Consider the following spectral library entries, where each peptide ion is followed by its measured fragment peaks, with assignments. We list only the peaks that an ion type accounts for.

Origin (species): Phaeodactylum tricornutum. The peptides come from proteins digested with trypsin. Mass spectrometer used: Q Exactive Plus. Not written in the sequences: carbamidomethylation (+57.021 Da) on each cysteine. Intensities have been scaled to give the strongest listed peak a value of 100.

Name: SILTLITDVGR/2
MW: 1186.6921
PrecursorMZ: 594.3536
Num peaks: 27
173.128 100 a2+
175.119 24 y1+
183.112 2 b2-H2O+
187.144 19 int. LT-CO
197.128 10 int. LT-H2O
199.180 8 int. IL-CO
201.123 73 b2+
215.138 24 int. LT
227.174 3 int. IL
232.139 8 y2+
296.195 3 b3-H2O+
310.212 15 int. ILT-H2O
314.206 11 b3+
328.224 3 int. ILT
331.207 42 y3+
397.243 24 b4-H2O+
415.254 9 b4+
429.210 4 y4-NH3+
446.235 16 y4+
485.287 3 y9-H2O++
510.330 9 b5-H2O+
547.282 54 y5+
660.366 80 y6+
773.449 48 y7+
874.497 65 y8+
969.575 6 y9-H2O+
987.583 46 y9+
Est. probability: 99%

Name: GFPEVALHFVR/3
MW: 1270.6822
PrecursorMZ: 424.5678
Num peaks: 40
102.055 3 imm E
110.071 35 imm H
120.080 100 imm F
143.117 15 int. VA-CO
158.091 2 y1-NH3+
171.112 6 int. VA
175.118 20 y1+
177.101 86 a2+
199.107 33 int. PE-CO
201.123 14 int. EV-CO
205.096 8 b2+
211.106 1 int. EV-H2O
227.101 43 int. PE
229.117 5 int. EV
251.148 4 int. LH
274.186 9 y2+
279.659 22 y4++
282.143 4 int. EVA-H2O
285.132 4 int. HF
300.154 4 int. EVA
322.186 4 int. ALH
326.169 11 int. PEV
336.200 7 y5++
356.536 13 y9+++
371.720 7 y6++
397.206 9 int. PEVA
404.227 2 y3-NH3+
421.253 42 y3+
469.251 1 int. ALHF
476.769 9 y8-H2O++
485.773 5 y8++
510.286 3 int. PEVAL
534.301 4 y9++
541.285 3 y4-NH3+
558.312 30 y4+
671.394 16 y5+
725.404 1 y6-NH3+
742.432 31 y6+
841.498 19 y7+
970.540 10 y8+
Est. probability: 99%

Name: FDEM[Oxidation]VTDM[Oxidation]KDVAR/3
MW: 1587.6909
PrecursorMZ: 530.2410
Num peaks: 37
120.081 100 imm F
158.092 1 y1-NH3+
173.128 2 int. VT-CO
175.118 10 y1+
183.112 2 int. VT-H2O
201.123 3 int. VT
219.115 4 int. M[Oxidation]V-CO
235.107 9 a2+
245.075 5 int. DE
246.155 4 y2+
247.110 2 int. M[Oxidation]V
259.074 5 int. EM[Oxidation]-H2O
263.101 8 b2+
277.084 4 int. EM[Oxidation]
336.195 5 y6-CH4SO++
345.223 10 y3+
368.193 7 y6++
393.706 2 y7-CH4SO++
425.707 2 y7++
444.231 5 y8-CH4SO++
460.250 13 y4+
476.230 5 y8++
493.766 3 y9-CH4SO++
525.761 3 y9++
567.283 4 y10-CH4SO++
588.346 5 y5+
599.282 2 y10++
671.383 6 y6-CH4SO+
689.314 4 y12-CH4SO++
721.322 2 y12++
735.381 3 y6+
786.408 7 y7-CH4SO+
850.406 3 y7+
887.455 10 y8-CH4SO+
951.454 6 y8+
986.525 4 y9-CH4SO+
1050.525 2 y9+
Est. probability: 90%

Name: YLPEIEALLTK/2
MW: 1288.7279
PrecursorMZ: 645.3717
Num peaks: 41
102.055 7 imm E
129.102 21 y1-H2O+
130.086 9 y1-NH3+
136.075 100 imm Y
147.113 18 y1+
157.133 2 int. AL-CO
173.091 2 int. EA-CO
183.149 2 int. LP-CO
185.128 4 int. AL
197.128 6 int. LT-H2O
199.107 37 int. PE-CO
201.086 4 int. EA
211.144 2 int. LP
215.138 5 int. LT
227.102 61 int. PE
230.149 4 y2-H2O+
243.133 5 int. EI
248.159 17 y2+
249.159 66 a2+
277.154 9 b2+
298.211 1 int. ALL
314.170 9 int. IEA
340.185 14 int. LPE
361.243 8 y3+
399.259 2 int. ALLT
427.253 9 int. IEAL
443.212 2 int. EIEA
469.227 7 int. PEIE
474.325 4 y4+
498.294 4 y9-H2O++
507.297 45 y9++
540.265 18 int. PEIEA
545.364 11 y5+
653.349 16 int. PEIEAL
656.398 2 y6-H2O+
674.405 20 y6+
769.481 1 y7-H2O+
787.489 41 y7+
898.514 2 y8-H2O+
916.532 21 y8+
1013.583 29 y9+
Est. probability: 99%

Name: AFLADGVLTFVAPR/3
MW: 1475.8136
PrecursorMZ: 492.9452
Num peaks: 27
120.080 100 imm F
157.133 3 int. LA-CO
175.118 26 y1+
185.127 4 int. LA
191.117 45 a2+
213.159 2 int. VL
215.138 3 int. LT
219.112 24 b2+
219.147 4 int. FV-CO
221.127 14 int. TF-CO
233.165 2 int. FL-CO
244.091 3 int. ADG
247.143 3 int. FV
249.121 3 int. TF
255.144 19 y2-NH3+
261.158 2 int. FL
272.122 7 int. DGV
272.170 12 y2+
326.179 3 y3-NH3+
332.194 4 b3+
343.207 28 y3+
442.274 48 y4+
575.284 2 b6+
589.344 31 y5+
690.390 31 y6+
785.455 10 y7-H2O+
803.473 19 y7+
Est. probability: 99%